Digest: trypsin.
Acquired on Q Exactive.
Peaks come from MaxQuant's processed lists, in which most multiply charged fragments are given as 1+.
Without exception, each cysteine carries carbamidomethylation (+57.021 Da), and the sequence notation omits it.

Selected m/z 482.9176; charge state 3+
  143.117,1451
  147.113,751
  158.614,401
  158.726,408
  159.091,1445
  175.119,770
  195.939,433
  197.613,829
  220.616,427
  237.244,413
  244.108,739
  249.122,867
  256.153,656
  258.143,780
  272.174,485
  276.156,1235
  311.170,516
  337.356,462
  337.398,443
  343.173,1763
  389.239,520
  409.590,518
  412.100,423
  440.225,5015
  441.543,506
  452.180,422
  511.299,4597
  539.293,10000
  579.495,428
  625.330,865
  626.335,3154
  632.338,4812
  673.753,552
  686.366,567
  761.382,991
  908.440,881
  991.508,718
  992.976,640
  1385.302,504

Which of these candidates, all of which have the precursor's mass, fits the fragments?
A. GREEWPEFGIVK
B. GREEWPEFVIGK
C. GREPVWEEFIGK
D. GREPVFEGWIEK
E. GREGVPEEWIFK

The answer is D. Number of matched b and y ions: 2 for A, 2 for B, 6 for C, 10 for D and 2 for E.

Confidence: 99%
Ion assignments: 147.113 [y(1) +K] | 276.156 [y(2) +E] | 389.239 [y(3) +I] | 632.338 [y(5) +GW] | 761.382 [y(6) +E] | 343.173 [b(3) +GRE] | 440.225 [b(4) +P] | 220.616 [b(4)++] | 539.293 [b(5) +V] | 686.366 [b(6) +F] | 258.143 [y(2)-H2O] | 511.299 [a(5)] | 244.108 [internal-GW] | 159.091 [immonium W]